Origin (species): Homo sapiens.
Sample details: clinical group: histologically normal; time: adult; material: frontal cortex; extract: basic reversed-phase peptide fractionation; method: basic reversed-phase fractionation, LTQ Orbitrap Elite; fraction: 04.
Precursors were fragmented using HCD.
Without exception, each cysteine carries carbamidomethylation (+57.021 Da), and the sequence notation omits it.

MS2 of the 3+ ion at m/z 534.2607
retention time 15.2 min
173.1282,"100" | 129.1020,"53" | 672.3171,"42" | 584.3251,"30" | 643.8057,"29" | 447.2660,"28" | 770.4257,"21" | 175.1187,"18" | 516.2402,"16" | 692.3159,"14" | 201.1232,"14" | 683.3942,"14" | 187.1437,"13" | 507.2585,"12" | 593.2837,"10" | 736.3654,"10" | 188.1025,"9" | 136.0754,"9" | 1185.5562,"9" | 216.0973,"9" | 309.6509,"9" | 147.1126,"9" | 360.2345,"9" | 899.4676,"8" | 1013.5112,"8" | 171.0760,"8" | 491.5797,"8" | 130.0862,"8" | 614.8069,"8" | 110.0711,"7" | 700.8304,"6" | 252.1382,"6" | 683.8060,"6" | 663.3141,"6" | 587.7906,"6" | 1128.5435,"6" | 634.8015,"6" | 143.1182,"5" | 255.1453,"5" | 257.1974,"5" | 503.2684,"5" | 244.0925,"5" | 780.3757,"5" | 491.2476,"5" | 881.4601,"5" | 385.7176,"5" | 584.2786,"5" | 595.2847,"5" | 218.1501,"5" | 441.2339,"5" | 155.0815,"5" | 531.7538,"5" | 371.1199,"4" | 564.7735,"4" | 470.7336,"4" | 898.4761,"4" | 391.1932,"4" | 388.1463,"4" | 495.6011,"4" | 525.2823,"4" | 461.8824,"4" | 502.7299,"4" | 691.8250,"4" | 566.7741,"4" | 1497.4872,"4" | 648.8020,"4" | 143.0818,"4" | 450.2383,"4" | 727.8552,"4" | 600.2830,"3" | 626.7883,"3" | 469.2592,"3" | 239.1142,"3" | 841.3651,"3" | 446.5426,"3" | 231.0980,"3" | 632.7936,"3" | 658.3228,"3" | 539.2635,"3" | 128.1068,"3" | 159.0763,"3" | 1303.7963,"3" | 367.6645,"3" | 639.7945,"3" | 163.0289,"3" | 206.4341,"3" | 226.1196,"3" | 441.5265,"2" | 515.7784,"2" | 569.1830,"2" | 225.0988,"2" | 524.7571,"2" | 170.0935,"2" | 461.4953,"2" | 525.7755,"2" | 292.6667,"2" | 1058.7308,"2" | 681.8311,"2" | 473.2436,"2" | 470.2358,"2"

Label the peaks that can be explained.
175.12 is y_1; 360.23 is y_3; 447.27 is y_4; 584.33 is y_5; 292.67 is y_5^2; 683.39 is y_6; 770.43 is y_7; 385.72 is y_7^2; 899.47 is y_8; 450.24 is y_8^2; 1013.51 is y_9; 507.26 is y_9^2; 1128.54 is y_10; 564.77 is y_10^2; 1185.56 is y_11; 593.28 is y_11^2; 643.81 is y_12^2; 700.83 is y_13^2; 201.12 is b_2; 881.46 is y_8-H2O; 441.23 is y_8-H2O^2; 584.28 is y_11-H2O^2; 634.80 is y_12-H2O^2; 691.83 is y_13-H2O^2; 692.32 is y_13-NH3^2; 173.13 is a_2; 159.08 is internal-TG; 188.10 is internal-NT-CO; 216.10 is internal-NT; 225.10 is internal-HS; 244.09 is internal-NE; 388.15 is internal-NTGD; 110.07 is immonium H

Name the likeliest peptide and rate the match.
{"SLNTGDNESVHSGKR": "very high, 99%"}